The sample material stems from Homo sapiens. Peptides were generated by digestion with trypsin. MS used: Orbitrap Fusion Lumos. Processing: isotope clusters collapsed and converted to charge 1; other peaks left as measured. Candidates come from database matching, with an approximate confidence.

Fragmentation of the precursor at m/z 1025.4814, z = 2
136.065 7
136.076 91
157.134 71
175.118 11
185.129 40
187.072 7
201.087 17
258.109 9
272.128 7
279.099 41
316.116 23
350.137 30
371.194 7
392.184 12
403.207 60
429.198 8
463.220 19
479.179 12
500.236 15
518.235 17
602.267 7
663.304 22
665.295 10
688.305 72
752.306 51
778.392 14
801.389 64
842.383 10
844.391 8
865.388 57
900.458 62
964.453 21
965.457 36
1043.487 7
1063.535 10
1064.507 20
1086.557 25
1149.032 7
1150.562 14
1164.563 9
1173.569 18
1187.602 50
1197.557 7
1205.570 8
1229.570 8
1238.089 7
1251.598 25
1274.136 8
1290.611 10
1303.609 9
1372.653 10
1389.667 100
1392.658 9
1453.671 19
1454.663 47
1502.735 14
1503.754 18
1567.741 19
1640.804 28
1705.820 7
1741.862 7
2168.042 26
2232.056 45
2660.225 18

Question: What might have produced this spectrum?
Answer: {"MQTHVSDTSVVLSM[+15.9949]DNNR": "90%"}

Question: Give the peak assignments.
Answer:
- y1 +R, 175.12
- y3 +NN, 403.21
- y4 +D, 518.24
- y6 +SM[+15.9949], 752.31
- y7 +L, 865.39
- y8 +V, 964.45
- y9 +V, 1063.54
- y10 +S, 1150.56
- y11 +T, 1251.60
- y13 +SD, 1453.67
- y6-CH4SO, 688.31
- y7-CH4SO, 801.39
- y8-CH4SO, 900.46
- y10-CH4SO, 1086.56
- y11-CH4SO, 1187.60
- y13-CH4SO, 1389.67

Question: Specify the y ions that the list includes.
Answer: y1, y3, y4, y6, y7, y8, y9, y10, y11 and y13.